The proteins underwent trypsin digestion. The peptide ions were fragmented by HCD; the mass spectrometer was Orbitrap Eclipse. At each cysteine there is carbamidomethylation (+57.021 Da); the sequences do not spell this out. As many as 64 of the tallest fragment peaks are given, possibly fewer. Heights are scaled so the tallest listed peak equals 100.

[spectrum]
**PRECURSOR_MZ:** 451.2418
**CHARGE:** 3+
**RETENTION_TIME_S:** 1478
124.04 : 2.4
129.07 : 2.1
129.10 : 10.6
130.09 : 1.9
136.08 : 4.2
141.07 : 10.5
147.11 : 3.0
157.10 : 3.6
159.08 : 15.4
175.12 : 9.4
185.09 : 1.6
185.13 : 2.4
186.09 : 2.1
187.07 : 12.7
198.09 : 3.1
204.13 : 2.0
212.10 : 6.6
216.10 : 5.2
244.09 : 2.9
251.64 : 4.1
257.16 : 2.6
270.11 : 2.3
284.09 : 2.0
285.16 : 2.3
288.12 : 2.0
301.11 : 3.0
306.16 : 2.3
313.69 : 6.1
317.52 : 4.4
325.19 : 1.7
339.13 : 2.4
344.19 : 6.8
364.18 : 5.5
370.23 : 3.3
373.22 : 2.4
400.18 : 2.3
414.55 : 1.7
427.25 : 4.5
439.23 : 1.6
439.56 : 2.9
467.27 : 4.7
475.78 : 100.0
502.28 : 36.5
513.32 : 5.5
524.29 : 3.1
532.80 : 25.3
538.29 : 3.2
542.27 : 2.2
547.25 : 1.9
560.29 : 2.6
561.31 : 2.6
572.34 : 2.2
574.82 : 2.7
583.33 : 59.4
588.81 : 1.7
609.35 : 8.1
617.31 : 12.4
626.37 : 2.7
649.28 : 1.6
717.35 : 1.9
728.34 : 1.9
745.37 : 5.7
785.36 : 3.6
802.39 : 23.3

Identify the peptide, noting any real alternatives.
  GETNPNIPRPTR, probability 99%

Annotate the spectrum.
y8^2+ 475.78 | y10^2+ 583.33 | y9^2+ 532.80 | a2 159.08 | b2 187.07 | y1 175.12 | y5-17 609.35 | internal-NP 212.10 | y5^2+ 313.69 | internal-TN 216.10 | y8-17^2+ 467.27 | y7^2+ 427.25 | y6^2+ 370.23 | internal-TN-18 198.09 | y9-17^2+ 524.29 | y5 626.37 | y10-17^2+ 574.82 | y3 373.22 | b3-18 270.11 | b3 288.12 | internal-PNI 325.19 | internal-NPNI 439.23
Probably co-isolated: VGQDPVMR, 2+, precursor 451.23. Ions: b2 157.10 | b3 285.16 | y2 306.16 | b4 400.18 | y4 502.28 | y5 617.31 | y6 745.37 | y7 802.39